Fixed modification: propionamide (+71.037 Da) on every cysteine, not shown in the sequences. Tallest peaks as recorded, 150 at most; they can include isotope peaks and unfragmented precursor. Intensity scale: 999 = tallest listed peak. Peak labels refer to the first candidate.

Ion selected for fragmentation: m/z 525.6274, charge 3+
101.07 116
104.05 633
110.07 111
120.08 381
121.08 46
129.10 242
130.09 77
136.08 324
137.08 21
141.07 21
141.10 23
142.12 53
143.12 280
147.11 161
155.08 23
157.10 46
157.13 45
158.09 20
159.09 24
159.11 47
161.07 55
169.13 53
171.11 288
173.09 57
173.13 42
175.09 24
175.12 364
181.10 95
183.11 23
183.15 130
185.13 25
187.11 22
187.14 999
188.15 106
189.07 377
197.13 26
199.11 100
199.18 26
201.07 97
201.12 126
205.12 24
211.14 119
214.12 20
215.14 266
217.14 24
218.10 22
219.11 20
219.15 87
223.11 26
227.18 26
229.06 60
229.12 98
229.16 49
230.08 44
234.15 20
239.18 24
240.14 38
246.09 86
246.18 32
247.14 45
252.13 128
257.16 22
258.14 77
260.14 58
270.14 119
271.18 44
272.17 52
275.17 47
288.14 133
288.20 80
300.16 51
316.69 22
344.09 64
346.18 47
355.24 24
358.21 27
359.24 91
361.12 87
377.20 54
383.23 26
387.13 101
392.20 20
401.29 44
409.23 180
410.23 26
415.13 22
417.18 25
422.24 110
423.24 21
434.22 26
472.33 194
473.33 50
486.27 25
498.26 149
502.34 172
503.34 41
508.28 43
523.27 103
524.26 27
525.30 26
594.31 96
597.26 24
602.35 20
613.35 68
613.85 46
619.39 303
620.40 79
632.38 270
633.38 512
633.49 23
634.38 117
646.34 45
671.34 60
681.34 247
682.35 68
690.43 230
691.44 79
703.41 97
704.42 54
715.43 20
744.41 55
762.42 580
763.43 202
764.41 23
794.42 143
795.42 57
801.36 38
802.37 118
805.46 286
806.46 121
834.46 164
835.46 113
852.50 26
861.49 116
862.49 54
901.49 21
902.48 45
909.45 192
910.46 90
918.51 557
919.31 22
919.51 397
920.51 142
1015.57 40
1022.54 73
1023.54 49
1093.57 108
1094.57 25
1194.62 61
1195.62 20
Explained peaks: 175.12 y1, 409.23 y3, 205.12 y3^2+, 523.27 y4, 594.31 y5, 681.34 y6, 794.42 y7, 909.45 y8, 1022.54 y9, 1093.57 y10, 1194.62 y11, 646.34 y12^2+, 171.11 b2, 158.09 y1-NH3, 392.20 y3-NH3, 143.12 a2, 110.07 imm(H), 410.23 y3 isotope, 682.35 y6 isotope, 795.42 y7 isotope, 910.46 y8 isotope, 1023.54 y9 isotope, 1094.57 y10 isotope
Matches:
#1 GLLPTALDISANPHR | 99%
Monoisotopic mass: 1573.8576 Da; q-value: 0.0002; Measured neutral mass: 1573.860 Da
Another precursor seems to contribute: TIMAPLFQK/2 at m/z 524.80, with 147.11 y1, 215.14 b2, 275.17 y2, 346.18 b3, 422.24 y3, 632.38 y5, 703.41 y6, 834.46 y7, 902.48 b8

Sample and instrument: Enzyme used for proteolysis: trypsin. The mass spectrometer was Q Exactive.